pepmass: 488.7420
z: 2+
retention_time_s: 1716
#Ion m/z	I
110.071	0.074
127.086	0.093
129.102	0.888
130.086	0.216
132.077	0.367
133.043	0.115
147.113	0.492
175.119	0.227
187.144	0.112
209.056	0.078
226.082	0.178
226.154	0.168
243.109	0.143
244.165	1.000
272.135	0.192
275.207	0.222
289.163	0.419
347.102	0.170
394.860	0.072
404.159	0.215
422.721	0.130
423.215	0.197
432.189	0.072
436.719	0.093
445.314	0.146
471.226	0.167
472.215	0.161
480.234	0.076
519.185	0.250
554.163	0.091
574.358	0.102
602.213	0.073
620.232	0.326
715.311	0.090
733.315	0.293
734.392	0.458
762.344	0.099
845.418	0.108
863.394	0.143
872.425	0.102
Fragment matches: 147.113 y1+ +K, 244.165 y2+ +P, 762.344 y6+, 863.394 y7+ +T, 733.315 b6+, 129.102 y1-H2O+, 130.086 y1-NH3+, 226.154 y2-H2O+, 715.311 b6-H2O+, 187.144 a2+, 404.159 internal DC(cam)K, 519.185 internal DC(cam)KD, 133.043 immonium C(cam)
Best hit: ITDC(cam)KDPK [very strong]
Modifications: carbamidomethylation on C4
Elemental formula: C40H69N11O15S
Calculated monoisotopic mass: 975.4695 Da
Matched intensity: 47%
Backbone bonds with an ion: 4 of 7
Organism: Mus musculus
Cleavage: one end was not made by the enzyme

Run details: Sample: Mus musculus. Digestion enzyme: trypsin. Recorded with HCD fragmentation (instrument: Orbitrap Exploris 480).